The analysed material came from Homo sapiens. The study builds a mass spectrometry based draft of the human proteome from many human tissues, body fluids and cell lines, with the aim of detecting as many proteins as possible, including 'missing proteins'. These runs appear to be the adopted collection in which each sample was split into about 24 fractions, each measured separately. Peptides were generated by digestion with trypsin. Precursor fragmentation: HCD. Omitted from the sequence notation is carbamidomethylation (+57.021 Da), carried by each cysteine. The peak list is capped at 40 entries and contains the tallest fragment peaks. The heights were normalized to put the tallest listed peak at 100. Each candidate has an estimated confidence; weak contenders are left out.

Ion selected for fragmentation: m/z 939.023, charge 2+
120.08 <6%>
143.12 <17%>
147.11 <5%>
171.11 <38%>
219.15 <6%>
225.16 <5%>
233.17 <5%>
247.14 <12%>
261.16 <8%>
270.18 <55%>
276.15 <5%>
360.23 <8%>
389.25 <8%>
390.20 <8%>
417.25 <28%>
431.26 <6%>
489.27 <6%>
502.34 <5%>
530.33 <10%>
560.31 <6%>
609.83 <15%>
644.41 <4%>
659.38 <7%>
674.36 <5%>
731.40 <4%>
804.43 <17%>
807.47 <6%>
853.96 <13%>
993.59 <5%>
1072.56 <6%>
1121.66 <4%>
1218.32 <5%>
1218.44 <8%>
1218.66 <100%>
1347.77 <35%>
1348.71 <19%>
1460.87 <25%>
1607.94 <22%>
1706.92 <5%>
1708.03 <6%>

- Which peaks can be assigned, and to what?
  - imm. F, 120.08
- a2, 143.12
- y1, 147.11
- b2, 171.11
- int(VF-CO), 219.15
- int(FL-CO), 233.17
- int(VF), 247.14
- int(FL), 261.16
- b3, 270.18
- y2, 276.15
- int(VFL), 360.23
- a4, 389.25
- int(FLE), 390.20
- b4, 417.25
- int(VFLE), 489.27
- a5, 502.34
- b5, 530.33
- y9 2+, 609.83
- y5, 644.41
- b6, 659.38
- y10 2+, 674.36
- y12 2+, 804.43
- y6, 807.47
- y13 2+, 853.96
- y9, 1218.66
- y13, 1706.92

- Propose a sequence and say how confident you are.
  1) AVVFLEPQWYRVLEK, probability 0.99

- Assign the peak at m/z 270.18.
  That's b3 at m/z 270.18, in other words the first 3 residues (AVV), charge 1+.

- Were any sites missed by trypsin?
  1, located after R11.

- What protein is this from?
  Low affinity immunoglobulin gamma Fc region receptor III-A (FCGR3A, P08637), residues 26 to 40.

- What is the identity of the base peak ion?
  The m/z 1218.66 peak is y9, meaning the last 9 residues (PQWYRVLEK), charge 1+.